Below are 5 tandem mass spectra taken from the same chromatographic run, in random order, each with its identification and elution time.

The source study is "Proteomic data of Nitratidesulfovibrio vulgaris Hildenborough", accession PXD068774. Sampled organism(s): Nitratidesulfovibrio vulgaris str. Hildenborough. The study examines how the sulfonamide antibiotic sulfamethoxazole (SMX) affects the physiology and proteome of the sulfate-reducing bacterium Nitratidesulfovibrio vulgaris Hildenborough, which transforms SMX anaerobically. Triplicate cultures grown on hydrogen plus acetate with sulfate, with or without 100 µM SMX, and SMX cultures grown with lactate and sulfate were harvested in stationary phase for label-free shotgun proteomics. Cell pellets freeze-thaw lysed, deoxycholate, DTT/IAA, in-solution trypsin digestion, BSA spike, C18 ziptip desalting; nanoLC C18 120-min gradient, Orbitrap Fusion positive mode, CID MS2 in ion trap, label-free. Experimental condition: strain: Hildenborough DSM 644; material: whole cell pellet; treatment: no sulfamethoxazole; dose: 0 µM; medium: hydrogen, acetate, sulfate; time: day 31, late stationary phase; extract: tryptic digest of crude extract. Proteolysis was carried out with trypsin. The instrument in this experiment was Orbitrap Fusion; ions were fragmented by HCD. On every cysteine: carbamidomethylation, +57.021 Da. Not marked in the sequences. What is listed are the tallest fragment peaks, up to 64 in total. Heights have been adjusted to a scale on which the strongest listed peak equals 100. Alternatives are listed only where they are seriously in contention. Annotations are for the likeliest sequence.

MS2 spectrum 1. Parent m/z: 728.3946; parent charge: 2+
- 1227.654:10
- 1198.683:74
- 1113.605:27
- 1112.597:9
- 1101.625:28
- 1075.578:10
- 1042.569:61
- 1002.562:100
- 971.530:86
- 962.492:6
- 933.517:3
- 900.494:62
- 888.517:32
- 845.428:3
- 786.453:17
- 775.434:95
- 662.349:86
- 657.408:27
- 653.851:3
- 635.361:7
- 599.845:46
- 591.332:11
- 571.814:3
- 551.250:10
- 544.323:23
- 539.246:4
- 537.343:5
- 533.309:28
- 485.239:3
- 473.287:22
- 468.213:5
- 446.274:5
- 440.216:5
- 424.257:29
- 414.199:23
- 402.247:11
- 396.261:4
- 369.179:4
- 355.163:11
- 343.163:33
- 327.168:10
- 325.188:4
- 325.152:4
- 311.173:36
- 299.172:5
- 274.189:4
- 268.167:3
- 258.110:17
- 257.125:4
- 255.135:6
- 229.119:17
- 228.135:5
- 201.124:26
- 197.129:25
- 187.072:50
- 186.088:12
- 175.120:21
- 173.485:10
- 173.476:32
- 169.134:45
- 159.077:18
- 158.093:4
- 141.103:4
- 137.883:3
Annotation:
158.093	y1-NH3
159.077	a2
169.134	internal-PV-CO
175.120	y1
187.072	b2
197.129	internal-PV
228.135	internal-NL
258.110	b3
268.167	internal-APV
311.173	internal-PVN
327.168	a4
355.163	b4
424.257	internal-PVNL
446.274	y4
533.309	y5
537.343	internal-PVNLI
551.250	b6-NH3
591.332	y11-NH3++
599.845	y11++
635.361	y12++
662.349	y6
775.434	y7
888.517	y8
1002.562	y9
1101.625	y10
1198.683	y11
Best match: DAAPVNLIESSAIR, confident
Likely also present: DLNAAANELAAQVR/2 at m/z 728.38, with b2 229.119, y2 274.189, b3 343.163, y3 402.247, b4 414.199, y4 473.287, b5 485.239, y5 544.323, y6 657.408, y7 786.453, y8 900.494, y9 971.530, y10 1042.569, y11 1113.605, y12 1227.654
Eluted at 66.2 min

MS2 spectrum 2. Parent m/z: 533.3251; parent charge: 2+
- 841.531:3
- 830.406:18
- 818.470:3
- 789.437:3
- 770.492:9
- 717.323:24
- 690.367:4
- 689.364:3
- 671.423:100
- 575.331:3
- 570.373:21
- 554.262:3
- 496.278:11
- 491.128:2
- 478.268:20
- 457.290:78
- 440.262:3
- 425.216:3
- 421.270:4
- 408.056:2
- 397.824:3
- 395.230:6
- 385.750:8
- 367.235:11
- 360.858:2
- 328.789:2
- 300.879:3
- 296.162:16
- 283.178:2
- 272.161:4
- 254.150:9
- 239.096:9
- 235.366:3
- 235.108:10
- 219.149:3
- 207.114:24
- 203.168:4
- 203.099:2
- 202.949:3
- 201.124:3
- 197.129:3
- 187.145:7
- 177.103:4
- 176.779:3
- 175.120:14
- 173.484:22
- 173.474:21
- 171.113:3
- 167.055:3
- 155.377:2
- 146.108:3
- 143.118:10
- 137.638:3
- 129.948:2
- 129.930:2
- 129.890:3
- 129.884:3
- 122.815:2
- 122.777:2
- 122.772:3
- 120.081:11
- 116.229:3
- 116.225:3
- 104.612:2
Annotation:
143.118	internal-AV-CO
171.113	internal-AV
175.120	y1
197.129	a2
201.124	internal-VT
207.114	b2-H2O
254.150	internal-AVT-H2O
272.161	internal-AVT
283.178	internal-PGK
296.162	b3
367.235	a4
385.750	y7++
395.230	b4
421.270	y8++
440.262	y4-NH3
457.290	y4
478.268	b5-H2O
496.278	b5
570.373	y5
671.423	y6
770.492	y7
841.531	y8
Best match: [-17.0265]-QIAVTLPGKR, confident
Eluted at 53.6 min

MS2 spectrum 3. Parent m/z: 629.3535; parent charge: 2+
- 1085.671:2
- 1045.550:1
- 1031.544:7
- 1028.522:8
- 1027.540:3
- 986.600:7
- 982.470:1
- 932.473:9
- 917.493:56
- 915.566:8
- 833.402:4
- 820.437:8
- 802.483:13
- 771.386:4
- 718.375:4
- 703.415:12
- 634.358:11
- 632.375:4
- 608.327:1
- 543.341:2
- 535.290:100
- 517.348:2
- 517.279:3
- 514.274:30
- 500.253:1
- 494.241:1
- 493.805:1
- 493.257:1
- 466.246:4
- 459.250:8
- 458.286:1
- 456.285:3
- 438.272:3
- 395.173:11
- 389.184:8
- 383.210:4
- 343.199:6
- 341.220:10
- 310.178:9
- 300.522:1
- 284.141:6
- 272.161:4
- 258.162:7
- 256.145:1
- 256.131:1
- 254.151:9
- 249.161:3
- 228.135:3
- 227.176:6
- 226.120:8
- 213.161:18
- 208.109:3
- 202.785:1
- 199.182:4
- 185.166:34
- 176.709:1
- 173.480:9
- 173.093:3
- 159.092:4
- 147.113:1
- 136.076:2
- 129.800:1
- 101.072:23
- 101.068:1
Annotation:
101.072	immonium Q
136.076	immonium Y
147.113	y1
159.092	immonium W
185.166	a2
213.161	b2
226.120	internal-QP
228.135	internal-VQ
256.145	internal-PW-CO
284.141	internal-PW
310.178	y2
341.220	b3
383.210	internal-PWV
389.184	internal-PQY
438.272	b4
459.250	y7++
517.279	y4-H2O
535.290	y4
634.358	y5
771.386	internal-PWVPQY
820.437	y6
917.493	y7
1028.522	y8-NH3
1045.550	y8
Best match: LVQPWVPQYK, confident
Likely also present: ATVALVADTLRK/2 at m/z 629.38, with b2 173.093, b3 272.161, b4 343.199, b5 456.285, y4 517.348, y5 632.375, y6 703.415, y7 802.483, y8 915.566, y9 986.600, y10 1085.671
Eluted at 59.2 min

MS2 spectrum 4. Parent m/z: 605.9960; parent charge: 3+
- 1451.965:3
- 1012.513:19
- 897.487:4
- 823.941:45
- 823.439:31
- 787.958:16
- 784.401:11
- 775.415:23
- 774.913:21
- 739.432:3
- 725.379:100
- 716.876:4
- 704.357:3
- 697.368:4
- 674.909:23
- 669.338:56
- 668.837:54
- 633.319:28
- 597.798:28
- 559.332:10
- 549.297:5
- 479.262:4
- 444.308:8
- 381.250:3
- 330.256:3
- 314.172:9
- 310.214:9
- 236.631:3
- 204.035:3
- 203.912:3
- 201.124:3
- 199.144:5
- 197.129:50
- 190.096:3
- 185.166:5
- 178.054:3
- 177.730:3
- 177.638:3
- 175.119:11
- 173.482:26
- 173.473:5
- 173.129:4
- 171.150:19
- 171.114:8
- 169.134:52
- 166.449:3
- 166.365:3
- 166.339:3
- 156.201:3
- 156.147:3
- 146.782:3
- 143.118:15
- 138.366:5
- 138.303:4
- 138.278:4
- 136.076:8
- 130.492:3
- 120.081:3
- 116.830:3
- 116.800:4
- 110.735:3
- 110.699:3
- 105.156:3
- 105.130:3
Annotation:
136.076	immonium Y
143.118	a2
171.114	b2
175.119	y1
310.214	internal-PVI
381.250	internal-PVIA
444.308	y3
549.297	y16+++
559.332	y4
597.798	y11++
633.319	y12++
668.837	y13++
669.338	y13++ 13C
725.379	y14++
774.913	y15++
775.415	y15++ 13C
823.439	y16++
823.941	y16++ 13C
Best match: AVPVIAAGGVYSGDDIRR, confident
Eluted at 72.4 min

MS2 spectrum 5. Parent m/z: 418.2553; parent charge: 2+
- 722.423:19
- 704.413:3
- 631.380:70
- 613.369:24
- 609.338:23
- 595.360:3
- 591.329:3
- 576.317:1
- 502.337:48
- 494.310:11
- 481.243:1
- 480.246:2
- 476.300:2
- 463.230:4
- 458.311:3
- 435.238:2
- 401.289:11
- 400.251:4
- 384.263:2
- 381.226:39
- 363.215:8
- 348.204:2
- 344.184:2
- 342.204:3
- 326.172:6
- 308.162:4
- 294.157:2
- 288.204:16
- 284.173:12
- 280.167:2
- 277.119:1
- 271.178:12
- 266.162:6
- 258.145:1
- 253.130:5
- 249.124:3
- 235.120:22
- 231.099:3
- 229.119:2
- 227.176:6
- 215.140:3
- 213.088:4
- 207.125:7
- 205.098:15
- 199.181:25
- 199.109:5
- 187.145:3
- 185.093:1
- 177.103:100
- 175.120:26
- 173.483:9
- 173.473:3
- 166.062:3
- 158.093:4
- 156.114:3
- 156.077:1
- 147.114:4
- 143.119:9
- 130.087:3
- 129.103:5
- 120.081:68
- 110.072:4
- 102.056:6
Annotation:
110.072	immonium H
129.103	y1-H2O
130.087	y1-NH3
147.114	y1
199.181	a2
227.176	b2
266.162	y2-H2O
284.173	y2
326.172	internal-DLP
342.204	b3
348.204	internal-LPH
363.215	y3-H2O
381.226	y3
463.230	internal-DLPH
476.300	y4-H2O
494.310	y4
591.329	y5-H2O
609.338	y5
704.413	y6-H2O
722.423	y6
Best match: ILDLPHK, confident
Eluted at 58.5 min